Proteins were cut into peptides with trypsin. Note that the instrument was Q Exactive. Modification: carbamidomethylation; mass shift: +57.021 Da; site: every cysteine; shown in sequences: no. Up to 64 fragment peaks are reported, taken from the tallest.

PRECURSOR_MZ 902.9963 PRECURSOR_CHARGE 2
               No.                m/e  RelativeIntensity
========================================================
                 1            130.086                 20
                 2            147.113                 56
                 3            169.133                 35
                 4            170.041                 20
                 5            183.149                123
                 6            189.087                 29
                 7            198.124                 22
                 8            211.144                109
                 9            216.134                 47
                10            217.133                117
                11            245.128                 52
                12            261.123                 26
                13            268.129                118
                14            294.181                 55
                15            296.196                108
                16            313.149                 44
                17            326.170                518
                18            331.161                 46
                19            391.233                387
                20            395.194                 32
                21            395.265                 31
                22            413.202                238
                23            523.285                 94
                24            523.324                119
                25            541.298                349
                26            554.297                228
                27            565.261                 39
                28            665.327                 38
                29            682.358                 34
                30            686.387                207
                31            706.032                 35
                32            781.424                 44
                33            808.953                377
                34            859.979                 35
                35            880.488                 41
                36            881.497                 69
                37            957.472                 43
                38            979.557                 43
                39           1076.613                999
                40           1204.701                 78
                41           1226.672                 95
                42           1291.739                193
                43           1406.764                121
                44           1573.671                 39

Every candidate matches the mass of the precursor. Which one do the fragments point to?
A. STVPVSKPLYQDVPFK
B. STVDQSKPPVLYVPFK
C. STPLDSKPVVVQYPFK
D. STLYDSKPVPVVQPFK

Answer: C
b and y ions matched in the spectrum: 5 for A, 5 for B, 14 for C and 5 for D.

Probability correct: 0.99
Assignments: 1076.613 y9+ | 326.170 int(PLD) | 391.233 y3+ | 808.953 y14++ | 541.298 int(PLDSK) | 413.202 int(PLDS) | 554.297 y4+ | 686.387 int(PVVVQY) | 1291.739 y11+ | 183.149 int(PL-CO) | 1406.764 y12+ | 523.324 int(PVVVQ) | 268.129 b3-H2O+ | 217.133 int(PF-CO) | 211.144 int(PL) | 296.196 int(PVV) | 1204.701 y10+ | 147.113 y1+ | 294.181 y2+ | 245.128 int(PF) | 216.134 int(SK) | 331.161 int(DSK) | 781.424 y6+ | 313.149 int(DSK-H2O) | 979.557 y8+ | 880.488 y7+ | 665.327 y5-NH3+ | 682.358 y5+ | 395.265 int(PVVV) | 189.087 b2+ | 261.123 int(YP) | 198.124 int(SK-H2O) | 130.086 y1-NH3+